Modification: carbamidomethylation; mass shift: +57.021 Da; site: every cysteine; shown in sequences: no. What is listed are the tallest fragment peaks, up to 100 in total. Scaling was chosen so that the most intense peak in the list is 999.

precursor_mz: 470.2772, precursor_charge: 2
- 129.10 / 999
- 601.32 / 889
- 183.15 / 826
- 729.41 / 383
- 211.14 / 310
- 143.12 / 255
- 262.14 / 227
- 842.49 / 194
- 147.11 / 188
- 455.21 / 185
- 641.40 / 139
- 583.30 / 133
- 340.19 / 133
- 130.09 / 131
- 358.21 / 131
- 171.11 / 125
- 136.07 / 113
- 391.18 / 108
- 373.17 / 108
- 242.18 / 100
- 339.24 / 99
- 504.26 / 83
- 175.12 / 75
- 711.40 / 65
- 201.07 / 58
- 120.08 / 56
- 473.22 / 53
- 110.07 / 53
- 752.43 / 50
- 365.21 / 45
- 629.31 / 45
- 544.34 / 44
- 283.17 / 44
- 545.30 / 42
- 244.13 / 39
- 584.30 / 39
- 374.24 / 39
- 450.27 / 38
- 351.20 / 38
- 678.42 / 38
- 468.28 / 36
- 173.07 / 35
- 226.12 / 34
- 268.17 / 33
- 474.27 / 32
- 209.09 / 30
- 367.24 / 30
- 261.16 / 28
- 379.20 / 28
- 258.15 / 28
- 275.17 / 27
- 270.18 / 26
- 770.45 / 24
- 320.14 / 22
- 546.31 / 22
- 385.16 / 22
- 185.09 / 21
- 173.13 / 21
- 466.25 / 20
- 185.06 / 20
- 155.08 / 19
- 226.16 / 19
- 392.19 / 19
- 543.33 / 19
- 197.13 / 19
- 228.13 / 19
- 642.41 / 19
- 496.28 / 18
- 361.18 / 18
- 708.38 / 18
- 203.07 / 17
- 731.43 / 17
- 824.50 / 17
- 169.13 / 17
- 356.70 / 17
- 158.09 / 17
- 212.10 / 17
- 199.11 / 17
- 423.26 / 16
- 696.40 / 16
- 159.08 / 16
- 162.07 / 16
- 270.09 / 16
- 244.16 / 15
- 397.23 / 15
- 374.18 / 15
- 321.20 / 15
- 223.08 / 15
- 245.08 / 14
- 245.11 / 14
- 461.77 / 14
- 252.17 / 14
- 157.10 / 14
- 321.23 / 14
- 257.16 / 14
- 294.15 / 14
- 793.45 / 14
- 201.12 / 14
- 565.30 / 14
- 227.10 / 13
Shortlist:
- PLKPLEDK (0.99)
Molecular formula: C43H74N10O13
Monoisotopic mass: 938.5437 Da
Precursor error: -4.1 ppm
Intensity explained: 68%
Backbone bonds with an ion: 7 of 7
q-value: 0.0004
Ion assignments: 147.11 -> y_1; 262.14 -> y_2; 391.18 -> y_3; 504.26 -> y_4; 601.32 -> y_5; 729.41 -> y_6; 365.21 -> y_6²⁺; 842.49 -> y_7; 211.14 -> b_2; 339.24 -> b_3; 678.42 -> b_6; 793.45 -> b_7; 129.10 -> y_1-H2O; 130.09 -> y_1-NH3; 244.13 -> y_2-H2O; 245.11 -> y_2-NH3; 373.17 -> y_3-H2O; 583.30 -> y_5-H2O; 711.40 -> y_6-H2O; 356.70 -> y_6-NH3²⁺; 183.15 -> a_2; 226.16 -> internal KP; 242.18 -> internal LK; 245.08 -> internal ED; 340.19 -> internal PLE; 455.21 -> internal PLED; 468.28 -> internal KPLE

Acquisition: enzyme=trypsin. Data were collected with HCD fragmentation on Orbitrap Exploris 480.